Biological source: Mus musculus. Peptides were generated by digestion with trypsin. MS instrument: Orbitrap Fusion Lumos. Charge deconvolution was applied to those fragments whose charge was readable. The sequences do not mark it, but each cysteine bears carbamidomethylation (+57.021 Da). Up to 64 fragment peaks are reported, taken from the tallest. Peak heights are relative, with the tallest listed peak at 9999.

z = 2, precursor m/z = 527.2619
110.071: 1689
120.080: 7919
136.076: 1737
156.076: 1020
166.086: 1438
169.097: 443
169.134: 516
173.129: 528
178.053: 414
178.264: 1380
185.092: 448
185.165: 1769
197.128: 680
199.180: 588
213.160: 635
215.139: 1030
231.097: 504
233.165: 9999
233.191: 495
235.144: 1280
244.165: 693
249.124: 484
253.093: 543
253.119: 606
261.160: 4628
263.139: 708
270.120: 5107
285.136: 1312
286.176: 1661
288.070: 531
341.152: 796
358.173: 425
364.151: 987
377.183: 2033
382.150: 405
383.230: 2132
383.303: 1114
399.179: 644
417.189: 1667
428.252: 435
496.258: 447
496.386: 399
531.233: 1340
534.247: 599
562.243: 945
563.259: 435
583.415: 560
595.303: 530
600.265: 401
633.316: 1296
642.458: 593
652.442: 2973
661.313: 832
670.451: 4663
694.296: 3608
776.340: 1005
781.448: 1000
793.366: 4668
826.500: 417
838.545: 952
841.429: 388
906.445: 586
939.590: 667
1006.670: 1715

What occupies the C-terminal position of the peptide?
Asparagine, i.e. N.

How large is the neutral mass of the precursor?
Result 1052.509 Da; calc: (m/z − 1.00728) × 2.

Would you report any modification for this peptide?
No, nothing to report.

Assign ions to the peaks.
a(2)+ at 233.165, F immonium at 120.080, y(2)+ at 270.120, y(6)+ at 793.366, b(2)+ at 261.160, y(5)+ at 694.296, int. VYN at 377.183, int. LV-CO at 185.165, Y immonium at 136.076, H immonium at 110.071, y(3)+ at 417.189, y(4)+ at 531.233, int. FH at 285.136, int. VY-CO at 235.144, y(6)-NH3+ at 776.340, int. YNFH at 562.243, int. VY at 263.139, y(3)-H2O+ at 399.179, int. LV at 213.160, y(7)+ at 906.445, y(2)-NH3+ at 253.093

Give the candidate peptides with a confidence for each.
FLVYNFHN (prob. 0.99)

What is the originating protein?
N-acetyltransferase ESCO2 (Esco2, Q8CIB9), residues 585 to 592.

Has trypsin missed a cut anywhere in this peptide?
No.